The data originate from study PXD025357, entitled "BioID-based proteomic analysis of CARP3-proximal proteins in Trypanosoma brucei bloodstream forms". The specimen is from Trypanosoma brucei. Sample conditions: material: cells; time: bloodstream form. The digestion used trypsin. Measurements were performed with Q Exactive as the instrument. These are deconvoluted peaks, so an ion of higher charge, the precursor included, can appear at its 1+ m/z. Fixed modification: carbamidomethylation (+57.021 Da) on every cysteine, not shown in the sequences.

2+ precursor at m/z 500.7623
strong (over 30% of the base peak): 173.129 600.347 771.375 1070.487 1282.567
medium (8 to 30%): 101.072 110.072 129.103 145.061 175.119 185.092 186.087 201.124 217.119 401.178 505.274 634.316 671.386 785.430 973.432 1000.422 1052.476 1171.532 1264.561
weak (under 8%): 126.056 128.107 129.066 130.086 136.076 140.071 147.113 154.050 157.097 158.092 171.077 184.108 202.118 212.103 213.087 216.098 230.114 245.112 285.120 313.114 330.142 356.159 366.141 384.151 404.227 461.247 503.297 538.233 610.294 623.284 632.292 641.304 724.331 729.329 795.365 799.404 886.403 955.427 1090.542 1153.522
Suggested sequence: SGANAPAGTVR, probability 99%
Modifications: none
Calculated mass: 999.5098 Da
Intensity explained: 24%
Backbone bonds with an ion: 6 of 10
Protein: Cilia-and flagella-associated protein 96 (Tb11.01.4030, Q382W0)
Residues: 121-131
Precursor neutral mass: 999.510 Da
Order not fixed by the main ion series: S1-G2, A7-V10
Identified fragments: 145.061 -> b(2), 158.092 -> y(1)-NH3, 175.119 -> y(1), 212.103 -> internal-AGT-H2O, 216.098 -> b(3), 230.114 -> internal-AGT, 313.114 -> b(4)-NH3, 330.142 -> b(4), 384.151 -> b(5)-NH3, 401.178 -> b(5), 503.297 -> y(5), 600.347 -> y(6), 671.386 -> y(7), 785.430 -> y(8)